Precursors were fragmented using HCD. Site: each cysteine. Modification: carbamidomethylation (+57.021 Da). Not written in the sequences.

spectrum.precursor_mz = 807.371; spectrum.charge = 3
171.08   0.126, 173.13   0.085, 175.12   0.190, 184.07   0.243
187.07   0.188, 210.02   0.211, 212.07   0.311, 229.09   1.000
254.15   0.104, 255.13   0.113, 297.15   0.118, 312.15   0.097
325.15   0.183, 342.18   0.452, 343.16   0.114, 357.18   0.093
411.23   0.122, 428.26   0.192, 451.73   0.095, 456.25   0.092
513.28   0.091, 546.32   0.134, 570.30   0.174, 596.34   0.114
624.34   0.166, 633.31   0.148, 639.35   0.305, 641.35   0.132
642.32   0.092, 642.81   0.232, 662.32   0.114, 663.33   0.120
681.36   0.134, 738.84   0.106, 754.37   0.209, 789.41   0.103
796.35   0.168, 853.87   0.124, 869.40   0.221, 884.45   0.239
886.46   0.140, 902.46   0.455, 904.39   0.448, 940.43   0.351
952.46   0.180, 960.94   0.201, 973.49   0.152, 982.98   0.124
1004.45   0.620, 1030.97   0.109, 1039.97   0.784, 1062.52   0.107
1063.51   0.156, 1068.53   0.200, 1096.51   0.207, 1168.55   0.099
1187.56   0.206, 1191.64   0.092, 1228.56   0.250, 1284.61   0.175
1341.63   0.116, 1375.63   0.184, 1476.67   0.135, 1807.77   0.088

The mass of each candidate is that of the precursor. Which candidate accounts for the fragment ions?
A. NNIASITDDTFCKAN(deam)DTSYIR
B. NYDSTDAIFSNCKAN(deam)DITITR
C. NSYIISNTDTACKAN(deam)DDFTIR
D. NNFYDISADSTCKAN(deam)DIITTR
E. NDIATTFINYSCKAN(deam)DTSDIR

A = NNIASITDDTFCKAN(deam)DTSYIR. Looking at matched b and y ions, we get 20 for A, 1 for B, 1 for C, 3 for D and 2 for E.

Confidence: 99%
Peaks accounted for: 175.12 is y1, 187.07 is internal AN(deam), 212.07 is b2-NH3, 229.09 is b2, 325.15 is b3-NH3, 342.18 is b3, 639.35 is y5, 738.84 is y12 2+, 754.37 is y6, 796.35 is y13 2+, 853.87 is y14 2+, 869.40 is y7, 904.39 is y15 2+, 940.43 is y8, 960.94 is y16 2+, 1004.45 is y17 2+, 1030.97 is y18-H2O 2+, 1039.97 is y18 2+, 1068.53 is y9, 1096.51 is y19 2+, 1228.56 is y10, 1375.63 is y11, 1476.67 is y12, 1807.77 is y15